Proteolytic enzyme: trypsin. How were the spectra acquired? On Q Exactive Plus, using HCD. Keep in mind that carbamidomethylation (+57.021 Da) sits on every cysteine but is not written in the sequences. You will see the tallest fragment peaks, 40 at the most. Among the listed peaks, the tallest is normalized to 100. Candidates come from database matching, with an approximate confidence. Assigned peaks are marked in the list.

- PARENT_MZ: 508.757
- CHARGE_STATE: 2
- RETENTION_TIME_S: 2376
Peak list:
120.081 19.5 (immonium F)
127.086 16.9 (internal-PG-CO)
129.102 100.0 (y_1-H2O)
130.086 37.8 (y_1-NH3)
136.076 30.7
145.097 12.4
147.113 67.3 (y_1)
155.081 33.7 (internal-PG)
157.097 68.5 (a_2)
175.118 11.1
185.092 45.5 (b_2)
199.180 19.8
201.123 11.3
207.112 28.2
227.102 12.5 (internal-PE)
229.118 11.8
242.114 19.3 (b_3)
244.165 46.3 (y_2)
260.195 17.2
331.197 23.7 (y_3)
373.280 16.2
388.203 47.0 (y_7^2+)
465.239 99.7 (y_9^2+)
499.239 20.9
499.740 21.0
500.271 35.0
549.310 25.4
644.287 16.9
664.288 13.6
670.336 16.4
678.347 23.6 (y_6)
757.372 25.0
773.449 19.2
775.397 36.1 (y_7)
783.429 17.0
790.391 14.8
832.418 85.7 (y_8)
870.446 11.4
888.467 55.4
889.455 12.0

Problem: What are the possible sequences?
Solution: SPGPEAFSPK [0.99]
Looks chimeric with: KDEGVDLLK, charge 2, m/z 508.79; its peaks: y_2 260.195, y_3 373.280, b_6 644.287, b_7 757.372, y_8 888.467